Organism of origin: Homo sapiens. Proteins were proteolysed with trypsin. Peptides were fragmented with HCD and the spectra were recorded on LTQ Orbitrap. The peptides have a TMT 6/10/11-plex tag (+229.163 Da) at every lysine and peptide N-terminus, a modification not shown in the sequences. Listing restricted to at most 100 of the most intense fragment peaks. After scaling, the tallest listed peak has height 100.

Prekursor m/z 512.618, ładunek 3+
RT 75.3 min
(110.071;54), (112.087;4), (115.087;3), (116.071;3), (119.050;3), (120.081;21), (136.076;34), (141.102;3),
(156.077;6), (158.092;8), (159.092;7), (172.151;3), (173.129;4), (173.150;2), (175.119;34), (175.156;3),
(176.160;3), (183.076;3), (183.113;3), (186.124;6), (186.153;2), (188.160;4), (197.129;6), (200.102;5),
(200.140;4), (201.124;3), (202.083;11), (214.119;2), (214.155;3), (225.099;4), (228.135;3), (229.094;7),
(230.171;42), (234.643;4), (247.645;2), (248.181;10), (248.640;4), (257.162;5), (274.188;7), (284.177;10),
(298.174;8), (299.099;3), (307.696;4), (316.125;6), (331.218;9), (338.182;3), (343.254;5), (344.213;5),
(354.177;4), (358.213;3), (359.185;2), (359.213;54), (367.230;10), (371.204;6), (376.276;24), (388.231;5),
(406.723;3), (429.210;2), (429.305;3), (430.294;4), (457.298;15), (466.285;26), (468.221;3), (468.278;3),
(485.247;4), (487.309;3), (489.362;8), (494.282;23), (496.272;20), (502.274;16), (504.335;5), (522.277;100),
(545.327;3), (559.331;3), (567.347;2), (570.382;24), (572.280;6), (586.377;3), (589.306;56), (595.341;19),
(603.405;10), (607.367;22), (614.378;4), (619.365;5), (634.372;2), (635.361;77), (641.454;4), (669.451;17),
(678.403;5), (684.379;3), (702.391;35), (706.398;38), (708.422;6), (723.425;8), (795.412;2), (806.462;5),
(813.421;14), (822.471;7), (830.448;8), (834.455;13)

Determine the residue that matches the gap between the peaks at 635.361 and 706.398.
Difference 71.037, in line with alanine (A) (residue mass 71.037).

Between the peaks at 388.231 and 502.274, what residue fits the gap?
The gap is 114.043, which matches asparagine (N), residue mass 114.043.

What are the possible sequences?
EYLAQLSNNVR
Estimated confidence: 0.99

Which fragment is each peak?
imm(R-NH3) = 112.087, imm(Y) = 136.076, y1-NH3 = 158.092, LS-CO internal = 173.129, y1 = 175.119, LS-H2O internal = 183.113, NV-CO internal = 186.124, AQ internal = 200.102, LS internal = 201.124, SN internal = 202.083, NV internal = 214.119, NN internal = 229.094, whole tag = 230.171, y2-NH3 = 257.162, y2 = 274.188, SNN internal = 316.125, a1 = 331.218, b1 = 359.213, y3-NH3 = 371.204, y3 = 388.231, y7-H2O++ = 406.723, LSNN internal = 429.210, y4-NH3 = 485.247, a2 = 494.282, y4 = 502.274, b2 = 522.277, y5-NH3 = 572.280, y5 = 589.306, a3 = 607.367, b3 = 635.361, a4 = 678.403, y6-H2O = 684.379, y6 = 702.391, b4 = 706.398, a5 = 806.462, y7-NH3 = 813.421, y7 = 830.448, b5 = 834.455